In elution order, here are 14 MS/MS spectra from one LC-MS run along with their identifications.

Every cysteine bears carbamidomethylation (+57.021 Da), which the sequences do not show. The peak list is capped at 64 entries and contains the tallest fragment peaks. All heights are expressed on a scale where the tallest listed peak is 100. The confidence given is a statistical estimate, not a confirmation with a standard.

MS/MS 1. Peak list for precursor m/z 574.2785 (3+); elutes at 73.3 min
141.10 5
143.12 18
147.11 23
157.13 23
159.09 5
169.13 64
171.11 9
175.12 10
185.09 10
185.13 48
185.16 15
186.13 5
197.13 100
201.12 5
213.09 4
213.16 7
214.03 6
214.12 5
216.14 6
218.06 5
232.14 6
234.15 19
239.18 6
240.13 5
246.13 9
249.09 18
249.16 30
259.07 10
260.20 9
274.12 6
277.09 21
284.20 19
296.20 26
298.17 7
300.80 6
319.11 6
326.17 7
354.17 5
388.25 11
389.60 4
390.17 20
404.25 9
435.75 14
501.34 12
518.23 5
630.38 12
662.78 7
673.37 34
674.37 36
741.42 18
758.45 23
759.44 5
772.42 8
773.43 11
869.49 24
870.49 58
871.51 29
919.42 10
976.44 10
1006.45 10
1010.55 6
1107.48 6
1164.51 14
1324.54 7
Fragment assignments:
  147.11 y1 +K
  234.15 y2 +S
  404.25 y4 +GI
  919.42 y8
  1006.45 y9 +S
  1107.48 y10 +T
  1164.51 y11 +G
  1324.54 y12 +C
  662.78 y12^2+
  185.13 b2 +LA
  284.20 b3 +V
  216.14 y2-H2O
  157.13 a2
  319.11 internal-CGT
Peptide call: LAVICGTSSCHMGISK 99%
Modified residues: only the fixed ones
Theoretical neutral mass: 1719.8106 Da
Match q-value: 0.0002
Protein: FGGY carbohydrate kinase domain-containing protein (Fggy, F1LSP9)
Precursor neutral mass: 1719.814 Da
Likely also present: M(ox)ELQEIQLK (2+), giving y2 260.20, b2 277.09, y3 388.25, b3 390.17, y4 501.34, b4 518.23, y5 630.38

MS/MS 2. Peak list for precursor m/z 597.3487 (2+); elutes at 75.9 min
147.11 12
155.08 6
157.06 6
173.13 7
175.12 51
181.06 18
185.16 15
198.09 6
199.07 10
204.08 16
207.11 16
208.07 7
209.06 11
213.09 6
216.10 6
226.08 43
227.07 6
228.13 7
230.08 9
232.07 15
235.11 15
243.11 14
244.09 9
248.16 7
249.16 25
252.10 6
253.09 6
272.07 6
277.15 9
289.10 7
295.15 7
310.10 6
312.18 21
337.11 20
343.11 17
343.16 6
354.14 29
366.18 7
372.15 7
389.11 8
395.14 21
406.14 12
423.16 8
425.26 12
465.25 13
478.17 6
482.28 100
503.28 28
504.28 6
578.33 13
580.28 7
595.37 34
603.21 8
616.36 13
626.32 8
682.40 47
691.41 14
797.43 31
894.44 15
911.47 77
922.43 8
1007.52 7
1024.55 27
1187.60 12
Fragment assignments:
  147.11 y1 +K
  248.16 y2 +T
  503.28 y5 +PGT
  616.36 y6 +I
  465.25 b4
  578.33 b5 +L
  691.41 b6 +I
  185.16 a2
Peptide call: VLDHLIPGTTK 90%
Modified residues: none
Theoretical neutral mass: 1192.6816 Da
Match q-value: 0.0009
Protein: Mitochondrial inner membrane protein Mpv17 (Mpv17, Q5BK62)
Precursor neutral mass: 1192.683 Da

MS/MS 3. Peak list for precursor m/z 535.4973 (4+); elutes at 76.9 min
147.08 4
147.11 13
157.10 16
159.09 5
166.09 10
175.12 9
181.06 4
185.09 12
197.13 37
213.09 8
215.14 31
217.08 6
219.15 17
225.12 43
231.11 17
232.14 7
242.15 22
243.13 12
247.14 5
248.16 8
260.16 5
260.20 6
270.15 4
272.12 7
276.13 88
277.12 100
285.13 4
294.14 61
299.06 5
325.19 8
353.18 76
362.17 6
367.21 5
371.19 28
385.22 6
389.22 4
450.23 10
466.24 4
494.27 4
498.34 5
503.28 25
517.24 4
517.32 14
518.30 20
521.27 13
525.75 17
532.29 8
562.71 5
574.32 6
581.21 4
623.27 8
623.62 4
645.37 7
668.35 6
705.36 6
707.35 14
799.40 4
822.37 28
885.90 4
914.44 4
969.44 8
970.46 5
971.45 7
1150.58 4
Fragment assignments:
  147.11 y1 +K
  248.16 y2 +T
  385.22 y3 +H
  532.29 y4 +F
  645.37 y5 +L
  494.27 y8^2+ +QDV
  1150.58 y9 +Y
  885.90 y14^2+
  157.10 b2 +GV
  272.12 b3 +D
  367.21 y3-H2O
Peptide call: GVDPDCAHHYQDVLFHTK 90%
Modified residues: only the fixed ones
Theoretical neutral mass: 2137.9640 Da
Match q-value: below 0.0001
Precursor neutral mass: 2137.960 Da
Likely also present: VFDWASTSR (2+), giving y1 175.12, b2 247.14, b3 362.17, y4 450.23, y5 521.27, y6 707.35, y7 822.37, y8 969.44

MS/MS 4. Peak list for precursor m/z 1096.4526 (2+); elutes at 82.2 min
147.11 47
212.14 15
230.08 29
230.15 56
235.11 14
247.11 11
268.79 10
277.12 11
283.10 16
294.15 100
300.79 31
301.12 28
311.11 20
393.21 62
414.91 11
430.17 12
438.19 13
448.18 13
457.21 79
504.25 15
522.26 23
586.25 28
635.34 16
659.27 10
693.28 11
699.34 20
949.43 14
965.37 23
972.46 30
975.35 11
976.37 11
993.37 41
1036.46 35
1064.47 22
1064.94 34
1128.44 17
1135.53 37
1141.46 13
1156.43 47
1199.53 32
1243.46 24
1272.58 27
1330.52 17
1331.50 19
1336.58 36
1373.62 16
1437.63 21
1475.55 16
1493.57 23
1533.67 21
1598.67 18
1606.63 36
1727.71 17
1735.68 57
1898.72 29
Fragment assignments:
  147.11 y1 +K
  294.15 y2 +M(ox)
  457.21 y3 +Y
  586.25 y4 +E
  699.34 y5 +L
  949.43 y7 +SY
  1036.46 y8 +S
  1199.53 y9 +Y
  1336.58 y10 +H
  1437.63 y11 +T
  993.37 b9
  1156.43 b10 +Y
  1243.46 b11 +S
  1493.57 b13 +SY
  1606.63 b14 +L
  1735.68 b15 +E
  230.15 y2-CH4SO
  277.12 y2-NH3
  393.21 y3-CH4SO
  522.26 y4-CH4SO
  635.34 y5-CH4SO
  972.46 y8-CH4SO
  1135.53 y9-CH4SO
  1272.58 y10-CH4SO
  1533.67 y12-CH4SO
  301.12 b4-H2O
  448.18 b5-H2O
  1475.55 b13-H2O
  965.37 a9
  1128.44 a10
  235.11 internal-SF
  311.11 internal-YM(ox)
Peptide call: GSSSFECTHYSSYLEYM(ox)K 99%
Modified residues: oxidation on M17
Theoretical neutral mass: 2190.8874 Da
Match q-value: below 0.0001
Protein: Catechol O-methyltransferase (Comt, P22734)
Precursor neutral mass: 2190.891 Da

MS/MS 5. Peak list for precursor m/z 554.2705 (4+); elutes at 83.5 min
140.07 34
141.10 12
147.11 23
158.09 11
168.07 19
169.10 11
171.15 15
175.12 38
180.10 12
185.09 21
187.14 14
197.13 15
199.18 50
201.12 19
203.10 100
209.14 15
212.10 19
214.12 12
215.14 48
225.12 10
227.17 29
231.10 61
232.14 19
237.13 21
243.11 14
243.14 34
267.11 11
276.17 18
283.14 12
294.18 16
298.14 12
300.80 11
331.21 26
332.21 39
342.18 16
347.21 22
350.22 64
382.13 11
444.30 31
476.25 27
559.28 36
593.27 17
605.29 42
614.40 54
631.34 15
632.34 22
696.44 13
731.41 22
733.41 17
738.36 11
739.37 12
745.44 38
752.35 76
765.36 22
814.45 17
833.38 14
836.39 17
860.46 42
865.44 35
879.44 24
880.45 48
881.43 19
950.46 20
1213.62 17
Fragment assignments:
  175.12 y1 +R
  232.14 y2 +G
  331.21 y3 +V
  444.30 y4 +L
  614.40 y6 +GL
  745.44 y7 +M
  860.46 y8 +D
  765.36 y13^2+
  231.10 b2 +TE
  158.09 y1-NH3
  203.10 a2
  342.18 internal-VNQ
  382.13 internal-HED
Peptide call: TEVNQIHEDCKDMGLLVGR 99%
Modified residues: only the fixed ones
Theoretical neutral mass: 2213.0569 Da
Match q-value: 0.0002
Protein: Alanine--glyoxylate aminotransferase 2, mitochondrial (Agxt2, Q64565)
Precursor neutral mass: 2213.053 Da

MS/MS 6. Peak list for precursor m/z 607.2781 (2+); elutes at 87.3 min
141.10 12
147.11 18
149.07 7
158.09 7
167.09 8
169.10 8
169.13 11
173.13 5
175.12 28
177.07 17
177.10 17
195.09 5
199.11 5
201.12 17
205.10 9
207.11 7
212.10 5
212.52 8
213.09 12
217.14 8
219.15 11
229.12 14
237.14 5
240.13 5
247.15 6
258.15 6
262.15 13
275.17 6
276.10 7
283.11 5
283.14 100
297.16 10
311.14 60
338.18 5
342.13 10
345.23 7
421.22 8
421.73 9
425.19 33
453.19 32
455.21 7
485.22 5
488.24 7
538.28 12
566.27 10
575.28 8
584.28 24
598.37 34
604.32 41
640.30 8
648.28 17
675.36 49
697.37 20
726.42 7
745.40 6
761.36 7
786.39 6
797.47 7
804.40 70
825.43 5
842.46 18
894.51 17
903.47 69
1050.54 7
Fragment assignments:
  175.12 y1 +R
  338.18 y2 +Y
  485.22 y3 +M(ox)
  648.28 y4 +Y
  761.36 y5 +I
  453.19 b4
  566.27 b5 +I
  158.09 y1-NH3
  421.22 y3-CH4SO
  584.28 y4-CH4SO
  697.37 y5-CH4SO
  425.19 a4
  538.28 a5
  575.28 precursor-CH4SO^2+
Peptide call: (pyro)-QFGHIYM(ox)YR 90%
Modified residues: cyclisation to pyroglutamate on the N-terminus and oxidation on M7
Theoretical neutral mass: 1212.5386 Da
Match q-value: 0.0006
Protein: Urocanate hydratase (Uroc1, D3ZIC2)
Precursor neutral mass: 1212.542 Da
Likely also present: YFVEAGAMAVR (2+), giving b2 311.14, y3 345.23, y6 604.32, y7 675.36, y8 804.40, y9 903.47, y10 1050.54

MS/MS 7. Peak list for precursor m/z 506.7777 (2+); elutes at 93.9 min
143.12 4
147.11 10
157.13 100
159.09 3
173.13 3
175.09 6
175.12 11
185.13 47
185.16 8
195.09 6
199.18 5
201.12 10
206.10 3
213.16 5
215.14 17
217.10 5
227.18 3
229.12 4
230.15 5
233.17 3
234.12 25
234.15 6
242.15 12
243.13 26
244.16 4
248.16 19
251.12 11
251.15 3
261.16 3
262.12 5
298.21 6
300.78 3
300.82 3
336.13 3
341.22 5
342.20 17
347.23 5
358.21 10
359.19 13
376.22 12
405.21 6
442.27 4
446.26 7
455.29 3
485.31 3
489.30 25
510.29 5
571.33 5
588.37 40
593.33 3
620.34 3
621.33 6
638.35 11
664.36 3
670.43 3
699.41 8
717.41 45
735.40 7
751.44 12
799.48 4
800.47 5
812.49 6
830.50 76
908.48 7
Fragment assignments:
  147.11 y1 +K
  234.15 y2 +S
  347.23 y3 +L
  510.29 y4 +Y
  638.35 y5 +Q
  751.44 y6 +I
  376.22 y6^2+
  262.12 b2 +NF
  620.34 y5-H2O
  621.33 y5-NH3
  234.12 a2
Peptide call: NFIQYLSK 90%
Modified residues: none
Theoretical neutral mass: 1011.5389 Da
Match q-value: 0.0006
Protein: SKI3 subunit of superkiller complex (Skic3, D3ZL50)
Precursor neutral mass: 1011.541 Da

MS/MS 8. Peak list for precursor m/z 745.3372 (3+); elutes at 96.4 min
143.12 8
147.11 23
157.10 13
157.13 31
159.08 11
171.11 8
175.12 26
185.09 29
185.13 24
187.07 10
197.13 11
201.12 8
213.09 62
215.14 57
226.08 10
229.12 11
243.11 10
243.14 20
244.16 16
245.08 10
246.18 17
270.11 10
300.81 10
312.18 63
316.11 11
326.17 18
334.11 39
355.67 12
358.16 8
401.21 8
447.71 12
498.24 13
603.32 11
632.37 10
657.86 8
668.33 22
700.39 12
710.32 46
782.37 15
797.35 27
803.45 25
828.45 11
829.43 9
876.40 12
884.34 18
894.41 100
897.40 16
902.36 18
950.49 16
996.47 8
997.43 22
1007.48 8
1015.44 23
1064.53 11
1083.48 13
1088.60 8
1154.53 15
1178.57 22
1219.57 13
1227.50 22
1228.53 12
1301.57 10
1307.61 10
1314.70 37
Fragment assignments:
  175.12 y1 +R
  312.18 y2 +H
  498.24 y4 +AD
  710.32 y6 +PD
  355.67 y6^2+
  797.35 y7 +S
  894.41 y8 +P
  447.71 y8^2+
  1007.48 y9 +L
  1219.57 y11 +PD
  171.11 b2 +IG
  902.36 b8
  1015.44 b9 +L
  876.40 y8-H2O
  884.34 b8-H2O
  997.43 b9-H2O
  143.12 a2
  270.11 internal-GPD
  326.17 internal-LPD
Peptide call: IGPDCEETLPDLPSPDADHR 99%
Modified residues: only the fixed ones
Theoretical neutral mass: 2232.9957 Da
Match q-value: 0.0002
Protein: Centromere/kinetochore protein zw10 homolog (Zw10, Q4V8C2)
Precursor neutral mass: 2232.990 Da

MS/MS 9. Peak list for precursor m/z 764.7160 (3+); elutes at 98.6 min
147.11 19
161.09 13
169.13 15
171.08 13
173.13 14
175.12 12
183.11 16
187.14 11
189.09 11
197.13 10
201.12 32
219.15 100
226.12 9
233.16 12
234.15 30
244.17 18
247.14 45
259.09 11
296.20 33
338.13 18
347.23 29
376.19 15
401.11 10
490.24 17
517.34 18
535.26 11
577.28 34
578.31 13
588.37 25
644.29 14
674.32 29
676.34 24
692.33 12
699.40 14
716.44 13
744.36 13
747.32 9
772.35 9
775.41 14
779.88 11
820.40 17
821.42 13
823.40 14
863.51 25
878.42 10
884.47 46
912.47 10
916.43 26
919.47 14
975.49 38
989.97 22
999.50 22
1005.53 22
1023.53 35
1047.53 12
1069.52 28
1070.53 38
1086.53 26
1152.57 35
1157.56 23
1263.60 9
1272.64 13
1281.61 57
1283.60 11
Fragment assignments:
  175.12 y1 +R
  490.24 y4 +PMS
  676.34 y6 +VS
  775.41 y7 +V
  912.47 y8 +H
  999.50 y9 +S
  1086.53 y10 +S
  1272.64 y12 +SV
  744.36 y15^2+ +GGT
  779.88 y16^2+ +A
  823.40 y17^2+ +S
  916.43 y19^2+ +GE
  989.97 y20^2+ +F
  201.12 b2 +VT
  1069.52 y10-NH3
  535.26 y10-NH3^2+
  183.11 b2-H2O
  296.20 b3-H2O
  173.13 a2
Peptide call: VTIFGESAGGTSVSSHVVSPMSR 99%
Modified residues: none
Theoretical neutral mass: 2291.1216 Da
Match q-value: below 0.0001
Precursor neutral mass: 2291.126 Da

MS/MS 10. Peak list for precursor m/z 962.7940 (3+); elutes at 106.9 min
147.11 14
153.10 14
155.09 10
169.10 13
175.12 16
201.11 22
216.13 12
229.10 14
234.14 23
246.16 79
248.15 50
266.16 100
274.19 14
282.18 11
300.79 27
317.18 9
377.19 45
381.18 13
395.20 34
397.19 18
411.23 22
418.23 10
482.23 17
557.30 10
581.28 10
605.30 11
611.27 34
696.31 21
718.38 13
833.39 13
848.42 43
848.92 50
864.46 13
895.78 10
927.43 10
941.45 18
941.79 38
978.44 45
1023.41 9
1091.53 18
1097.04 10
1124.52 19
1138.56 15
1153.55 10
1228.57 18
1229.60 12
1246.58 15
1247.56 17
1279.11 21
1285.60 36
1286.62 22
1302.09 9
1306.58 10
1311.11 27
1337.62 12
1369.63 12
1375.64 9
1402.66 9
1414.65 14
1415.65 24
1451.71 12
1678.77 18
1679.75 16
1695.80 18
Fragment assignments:
  147.11 y1 +K
  234.14 y2 +S
  381.18 y3 +M(ox)
  482.23 y4 +T
  611.27 y5 +E
  1124.52 y10
  1337.62 y12 +GR
  1153.55 y20^2+
  1246.58 y21^2+ +W
  1311.11 y22^2+ +E
  266.16 b2 +HK
  395.20 b3 +E
  581.28 b4 +W
  696.31 b5 +D
  1138.56 b19^2+
  216.13 y2-H2O
  317.18 y3-CH4SO
  418.23 y4-CH4SO
  1279.11 y22-CH4SO^2+
  1302.09 y22-H2O^2+
  248.15 b2-H2O
  377.19 b3-H2O
  941.45 precursor-CH4SO^3+
  941.79 precursor-CH4SO^3+ isotope
Peptide call: HKEWDTFYSEILGRPTTVDETM(ox)SK 90%
Modified residues: oxidation on M22
Theoretical neutral mass: 2885.3542 Da
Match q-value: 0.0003
Precursor neutral mass: 2885.360 Da

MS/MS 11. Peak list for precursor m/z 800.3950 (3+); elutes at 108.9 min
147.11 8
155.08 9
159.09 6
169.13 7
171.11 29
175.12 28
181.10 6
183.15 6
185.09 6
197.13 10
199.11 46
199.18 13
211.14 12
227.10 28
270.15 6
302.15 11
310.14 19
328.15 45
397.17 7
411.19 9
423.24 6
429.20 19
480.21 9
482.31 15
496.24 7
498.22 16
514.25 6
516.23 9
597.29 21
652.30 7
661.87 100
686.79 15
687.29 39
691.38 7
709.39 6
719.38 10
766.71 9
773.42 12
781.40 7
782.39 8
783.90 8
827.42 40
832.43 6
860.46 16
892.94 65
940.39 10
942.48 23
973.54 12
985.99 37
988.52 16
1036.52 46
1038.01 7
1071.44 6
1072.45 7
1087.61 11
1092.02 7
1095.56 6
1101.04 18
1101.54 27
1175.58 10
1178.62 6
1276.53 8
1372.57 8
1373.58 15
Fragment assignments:
  175.12 y1 +R
  482.31 y4 +PPL
  661.87 y11^2+
  783.90 y13^2+ +ED
  827.42 y14^2+ +S
  892.94 y15^2+ +M
  942.48 y16^2+ +V
  985.99 y17^2+ +S
  1036.52 y18^2+ +T
  1101.04 y19^2+ +E
  766.71 y20^3+ +P
  199.11 b2 +TP
  328.15 b3 +E
  429.20 b4 +T
  516.23 b5 +S
  181.10 b2-H2O
  310.14 b3-H2O
  411.19 b4-H2O
  498.22 b5-H2O
  597.29 b6-H2O
  171.11 a2
  183.15 internal-PI-CO
  211.14 internal-PI
  227.10 internal-PE
  514.25 internal-PETSV
  1101.54 y19^2+ isotope
Peptide call: TPETSVMSEDPISNLCRPPLR 99%
Modified residues: only the fixed ones
Theoretical neutral mass: 2398.1621 Da
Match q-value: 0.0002
Protein: Torsin-1A-interacting protein 1 (Tor1aip1, Q5PQX1)
Precursor neutral mass: 2398.163 Da
Likely also present: IIPGFMCQGGDFTR (2+), giving y3 423.24, y6 652.30, y8 940.39, y9 1071.44, y12 1372.57

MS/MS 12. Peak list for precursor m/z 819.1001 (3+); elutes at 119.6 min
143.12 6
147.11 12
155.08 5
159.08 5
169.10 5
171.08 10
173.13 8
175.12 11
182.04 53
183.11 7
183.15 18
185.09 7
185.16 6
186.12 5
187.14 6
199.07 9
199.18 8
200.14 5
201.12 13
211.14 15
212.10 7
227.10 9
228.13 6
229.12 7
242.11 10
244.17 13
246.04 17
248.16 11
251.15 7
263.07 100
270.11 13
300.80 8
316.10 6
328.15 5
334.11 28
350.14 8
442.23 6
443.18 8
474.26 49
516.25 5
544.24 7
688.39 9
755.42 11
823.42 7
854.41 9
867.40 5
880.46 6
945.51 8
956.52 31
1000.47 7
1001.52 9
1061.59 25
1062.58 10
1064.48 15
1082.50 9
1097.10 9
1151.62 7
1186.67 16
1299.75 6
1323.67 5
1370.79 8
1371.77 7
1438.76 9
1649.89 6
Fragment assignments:
  147.11 y1 +K
  248.16 y2 +T
  474.26 y4 +PE
  688.39 y6 +TL
  1186.67 y11
  1299.75 y12 +L
  1370.79 y13 +A
  956.52 y18^2+
  1061.59 y20^2+ +PL
  1097.10 y21^2+ +A
  263.07 b2 +DM(ox)
  334.11 b3 +A
  544.24 b5 +PL
  229.12 y4-NH3^2+
  199.07 b2-CH4SO
  270.11 b3-CH4SO
  316.10 b3-H2O
  516.25 a5
  169.10 internal-AP
  173.13 internal-VT-CO
  183.11 internal-VT-H2O
  183.15 internal-PL-CO
  186.12 internal-GK
  201.12 internal-VT
  211.14 internal-PL
  227.10 internal-PE
  328.15 internal-PET
  443.18 internal-PESE
Peptide call: DM(ox)APLPESEVALGKDVVTLPETK 90%
Modified residues: oxidation on M2
Theoretical neutral mass: 2454.2564 Da
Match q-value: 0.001
Protein: Microtubule-associated protein 4 (Map4, Q5M7W5)
Precursor neutral mass: 2454.278 Da

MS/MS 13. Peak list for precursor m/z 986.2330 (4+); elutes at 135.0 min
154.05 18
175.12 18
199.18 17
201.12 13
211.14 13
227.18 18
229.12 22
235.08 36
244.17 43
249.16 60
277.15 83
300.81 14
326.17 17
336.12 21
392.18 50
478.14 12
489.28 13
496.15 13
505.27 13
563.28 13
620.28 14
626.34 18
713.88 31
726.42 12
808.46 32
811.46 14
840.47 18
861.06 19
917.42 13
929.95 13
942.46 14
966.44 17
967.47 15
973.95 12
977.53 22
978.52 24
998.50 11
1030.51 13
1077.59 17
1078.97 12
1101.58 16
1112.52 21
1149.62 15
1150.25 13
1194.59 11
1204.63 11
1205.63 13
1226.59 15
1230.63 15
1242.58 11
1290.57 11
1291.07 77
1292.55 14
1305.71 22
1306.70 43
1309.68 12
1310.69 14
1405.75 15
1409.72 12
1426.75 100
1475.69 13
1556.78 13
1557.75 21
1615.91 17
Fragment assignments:
  175.12 y1 +R
  489.28 y5
  626.34 y6 +H
  840.47 y8 +TI
  1101.58 y10 +NF
  1230.63 y11 +E
  1426.75 y13 +PV
  713.88 y13^2+
  235.08 b2 +SM(ox)
  336.12 b3 +T
  496.15 b4 +C
  1409.72 y13-NH3
  478.14 b4-H2O
  326.17 internal-PVE
Peptide call: SM(ox)TCPSTGLEEDILTHIGNVASSVPVENFTIHGGLSR 90%
Modified residues: oxidation on M2
Theoretical neutral mass: 3940.8935 Da
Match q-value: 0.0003
Precursor neutral mass: 3940.903 Da

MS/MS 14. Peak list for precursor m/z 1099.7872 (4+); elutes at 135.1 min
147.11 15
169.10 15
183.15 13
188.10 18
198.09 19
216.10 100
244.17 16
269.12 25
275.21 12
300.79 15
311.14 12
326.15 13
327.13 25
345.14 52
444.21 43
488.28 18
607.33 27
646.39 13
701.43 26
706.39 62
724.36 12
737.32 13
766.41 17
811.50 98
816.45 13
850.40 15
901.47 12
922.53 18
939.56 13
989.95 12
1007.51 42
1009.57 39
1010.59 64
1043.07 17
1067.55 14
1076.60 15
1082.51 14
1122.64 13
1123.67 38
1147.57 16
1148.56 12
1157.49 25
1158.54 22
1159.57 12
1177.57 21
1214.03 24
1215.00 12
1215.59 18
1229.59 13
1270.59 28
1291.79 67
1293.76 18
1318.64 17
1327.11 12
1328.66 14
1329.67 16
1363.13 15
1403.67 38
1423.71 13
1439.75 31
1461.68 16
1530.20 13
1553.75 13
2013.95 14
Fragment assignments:
  147.11 y1 +K
  275.21 y2 +K
  701.43 y7
  816.45 y8 +D
  1076.60 y10 +FL
  607.33 y11^2+ +H
  1439.75 y13 +PE
  901.47 y16^2+ +TFN
  1007.51 y18^2+ +PD
  1403.67 y24^2+
  216.10 b2 +NT
  345.14 b3 +E
  444.21 b4 +V
  1067.55 b9
  198.09 b2-H2O
  327.13 b3-H2O
  737.32 b6-NH3
  850.40 b7-NH3
  188.10 a2
Peptide call: NTEVYFILSSALHDPQYFEQPDTFNPEHFLDANGALKK 90%
Modified residues: none
Theoretical neutral mass: 4395.1124 Da
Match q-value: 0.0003
Protein: Cytochrome P450 2B3 (Cyp2b3, P13107)
Precursor neutral mass: 4395.120 Da

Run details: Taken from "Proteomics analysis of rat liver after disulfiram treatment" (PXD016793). The sample was obtained from Rattus norvegicus. Enzyme: trypsin. Precursors were fragmented using HCD; instrument: Q Exactive.